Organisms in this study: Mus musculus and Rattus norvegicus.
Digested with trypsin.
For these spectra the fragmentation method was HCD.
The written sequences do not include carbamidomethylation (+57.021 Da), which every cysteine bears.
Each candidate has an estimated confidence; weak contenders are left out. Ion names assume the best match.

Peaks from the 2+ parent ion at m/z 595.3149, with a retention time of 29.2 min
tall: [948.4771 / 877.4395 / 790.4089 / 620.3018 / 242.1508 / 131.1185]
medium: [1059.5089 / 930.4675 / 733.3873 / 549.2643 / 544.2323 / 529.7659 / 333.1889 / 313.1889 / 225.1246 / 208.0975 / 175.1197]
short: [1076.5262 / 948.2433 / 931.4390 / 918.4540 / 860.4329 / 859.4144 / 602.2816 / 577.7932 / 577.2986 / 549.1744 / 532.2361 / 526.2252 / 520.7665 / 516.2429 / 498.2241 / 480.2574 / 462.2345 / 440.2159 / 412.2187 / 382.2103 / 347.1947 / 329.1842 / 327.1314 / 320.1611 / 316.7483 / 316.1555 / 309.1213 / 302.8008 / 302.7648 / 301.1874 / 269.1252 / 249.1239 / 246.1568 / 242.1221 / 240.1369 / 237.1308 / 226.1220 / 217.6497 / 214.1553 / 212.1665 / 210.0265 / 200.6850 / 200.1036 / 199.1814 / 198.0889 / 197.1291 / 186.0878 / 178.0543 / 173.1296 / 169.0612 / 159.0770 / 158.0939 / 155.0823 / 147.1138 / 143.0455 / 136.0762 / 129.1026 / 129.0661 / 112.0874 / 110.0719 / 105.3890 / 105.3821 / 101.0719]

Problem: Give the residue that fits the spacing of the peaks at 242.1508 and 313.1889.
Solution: They sit 71.0381 apart, and that matches alanine (A) (residue mass 71.0371).

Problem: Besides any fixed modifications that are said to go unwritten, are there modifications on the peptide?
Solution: No, none.

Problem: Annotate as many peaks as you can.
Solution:
* 175.1197 = y1 +R
* 246.1568 = y2 +A
* 333.1889 = y3 +S
* 462.2345 = y4 +E
* 549.2643 = y5 +S
* 620.3018 = y6 +A
* 733.3873 = y7 +L
* 790.4089 = y8 +G
* 877.4395 = y9 +S
* 948.4771 = y10 +A
* 242.1508 = b2 +LQ
* 313.1889 = b3 +A
* 158.0939 = y1-17
* 532.2361 = y5-17
* 930.4675 = y10-18
* 1059.5089 = y11-17
* 529.7659 = y11-18^2
* 225.1246 = b2-17
* 382.2103 = b4-18
* 440.2159 = b5-17
* 214.1553 = a2
* 159.0770 = AS internal
* 200.1036 = QA internal
* 329.1842 = ASGL internal
* 101.0719 = imm Q
* 112.0874 = imm R-17

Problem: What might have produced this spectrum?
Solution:
1. LQASGLASESAR [99%]

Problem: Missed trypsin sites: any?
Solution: Missed sites: 0.

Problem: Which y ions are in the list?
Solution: y1, y2, y3, y4, y5, y6, y7, y8, y9 and y10.

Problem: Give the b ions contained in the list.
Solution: b2 and b3.